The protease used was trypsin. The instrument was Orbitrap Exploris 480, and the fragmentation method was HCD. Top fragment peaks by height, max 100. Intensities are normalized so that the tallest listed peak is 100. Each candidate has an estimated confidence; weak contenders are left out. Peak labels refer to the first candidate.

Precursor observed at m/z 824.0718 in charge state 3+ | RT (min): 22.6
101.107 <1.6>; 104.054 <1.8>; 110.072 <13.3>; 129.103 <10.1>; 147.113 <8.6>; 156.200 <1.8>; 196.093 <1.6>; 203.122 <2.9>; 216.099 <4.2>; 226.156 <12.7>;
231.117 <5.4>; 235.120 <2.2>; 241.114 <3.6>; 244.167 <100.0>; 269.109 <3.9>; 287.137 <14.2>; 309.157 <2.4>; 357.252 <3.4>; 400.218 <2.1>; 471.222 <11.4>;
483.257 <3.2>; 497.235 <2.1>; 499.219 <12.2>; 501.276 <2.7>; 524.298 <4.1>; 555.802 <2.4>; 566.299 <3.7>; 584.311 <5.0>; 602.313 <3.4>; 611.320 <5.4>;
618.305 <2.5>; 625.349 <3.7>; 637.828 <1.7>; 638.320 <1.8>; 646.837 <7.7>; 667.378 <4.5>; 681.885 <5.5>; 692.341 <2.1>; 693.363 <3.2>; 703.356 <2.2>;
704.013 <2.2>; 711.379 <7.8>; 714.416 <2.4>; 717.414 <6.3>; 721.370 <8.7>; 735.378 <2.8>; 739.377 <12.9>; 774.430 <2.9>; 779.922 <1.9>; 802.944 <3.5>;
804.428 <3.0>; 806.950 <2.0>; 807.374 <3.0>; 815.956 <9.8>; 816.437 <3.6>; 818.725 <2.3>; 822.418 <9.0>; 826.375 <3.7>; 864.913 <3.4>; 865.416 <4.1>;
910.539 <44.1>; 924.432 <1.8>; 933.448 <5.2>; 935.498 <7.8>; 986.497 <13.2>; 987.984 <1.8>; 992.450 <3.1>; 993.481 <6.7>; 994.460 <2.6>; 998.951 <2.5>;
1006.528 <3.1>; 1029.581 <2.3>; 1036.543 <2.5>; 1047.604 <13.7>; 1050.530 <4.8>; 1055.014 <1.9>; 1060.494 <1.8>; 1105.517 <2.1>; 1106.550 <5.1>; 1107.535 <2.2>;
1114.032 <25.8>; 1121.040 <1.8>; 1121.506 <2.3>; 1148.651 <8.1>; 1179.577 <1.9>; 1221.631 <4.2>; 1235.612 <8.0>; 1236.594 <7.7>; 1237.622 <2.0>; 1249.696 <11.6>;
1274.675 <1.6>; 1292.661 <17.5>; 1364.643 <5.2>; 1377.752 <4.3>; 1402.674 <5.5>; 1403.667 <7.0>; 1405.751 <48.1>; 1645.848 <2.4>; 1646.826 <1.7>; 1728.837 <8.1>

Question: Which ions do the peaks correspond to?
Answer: y1 = 147.113 | y2 = 244.167 | y6 = 735.378 | y7 = 822.418 | y8 = 935.498 | y9 = 1050.530 | y12 = 1364.643 | y13++ = 739.377 | y15 = 1645.848 | y18++ = 986.497 | y19++ = 1055.014 | b2 = 231.117 | b4 = 499.219 | b9 = 993.481 | b9++ = 497.235 | b10 = 1106.550 | b11 = 1235.612 | b11++ = 618.305 | b20++ = 1114.032 | y1-H2O = 129.103 | y2-H2O = 226.156 | b7-H2O = 807.374 | b13-H2O = 1402.674 | b13-NH3 = 1403.667 | b20-NH3++ = 1105.517 | a2 = 203.122 | a4 = 471.222 | K immonium = 101.107 | M immonium = 104.054 | H immonium = 110.072

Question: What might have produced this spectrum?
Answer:
#1 MVMHPTQPALEGQDISGYRDPK (near certain)

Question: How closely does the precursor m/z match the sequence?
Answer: That is an error of +6.3 ppm, since the calculated m/z is 824.0666.

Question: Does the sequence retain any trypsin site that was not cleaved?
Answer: Cleavage did not occur after R19; the total is 1.

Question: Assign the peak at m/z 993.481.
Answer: The annotation at m/z 993.481 is b9, which stands for the first 9 residues (MVMHPTQPA), charge 1+.

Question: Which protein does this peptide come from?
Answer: Chemotaxis protein (C3Y92_18245, A0A4P6HP75, Solidesulfovibrio carbinolicus), residues 146 to 167.